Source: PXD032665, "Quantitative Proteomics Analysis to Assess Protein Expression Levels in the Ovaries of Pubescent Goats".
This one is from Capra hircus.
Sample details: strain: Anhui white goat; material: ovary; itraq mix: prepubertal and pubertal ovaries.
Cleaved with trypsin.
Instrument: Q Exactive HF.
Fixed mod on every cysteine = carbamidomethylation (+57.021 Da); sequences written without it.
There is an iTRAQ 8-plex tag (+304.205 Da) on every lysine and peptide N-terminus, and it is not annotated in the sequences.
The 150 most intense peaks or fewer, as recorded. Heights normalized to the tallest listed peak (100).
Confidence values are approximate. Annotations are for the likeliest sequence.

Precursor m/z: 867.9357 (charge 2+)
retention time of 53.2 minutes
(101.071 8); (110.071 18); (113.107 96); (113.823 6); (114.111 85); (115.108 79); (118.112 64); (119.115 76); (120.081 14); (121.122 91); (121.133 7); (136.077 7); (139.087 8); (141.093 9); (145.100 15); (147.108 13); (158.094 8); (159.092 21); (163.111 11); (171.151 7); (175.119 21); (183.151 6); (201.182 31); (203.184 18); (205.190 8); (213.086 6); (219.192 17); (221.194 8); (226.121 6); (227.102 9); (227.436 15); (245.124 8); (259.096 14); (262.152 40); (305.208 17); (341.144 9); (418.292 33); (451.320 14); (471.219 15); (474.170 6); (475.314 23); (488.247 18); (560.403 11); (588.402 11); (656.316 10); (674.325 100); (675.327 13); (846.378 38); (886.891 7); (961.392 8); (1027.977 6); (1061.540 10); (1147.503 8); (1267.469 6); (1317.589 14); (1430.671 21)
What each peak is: y(1) +R (175.119); y(2) +S (262.152); y(4) +PE (488.247); y(5) +W (674.325); y(7) +GD (846.378); y(8) +D (961.392); y(11) +GIW (1317.589); b(1) +L (418.292); b(2) +G (475.314); b(3) +I (588.402); b(7) (1061.540); y(1)-NH3 (158.094); y(2)-NH3 (245.124); y(4)-NH3 (471.219); y(5)-H2O (656.316); a(3) (560.403); internal PE (227.102); imm. W (159.092); reporter (113.107); reporter (114.111); reporter (115.108); reporter (118.112); reporter (119.115); reporter (121.122); y(5) isotope (675.327)
Putative peptide: LGIWDGDWPESR (0.99)
Modifications: only the fixed ones; Molecular formula: C72[13C]7H115N20[15N]O23; Theoretical neutral mass: 1733.8680 Da; Precursor mass error: -6.4 ppm; Intensity explained: 72%; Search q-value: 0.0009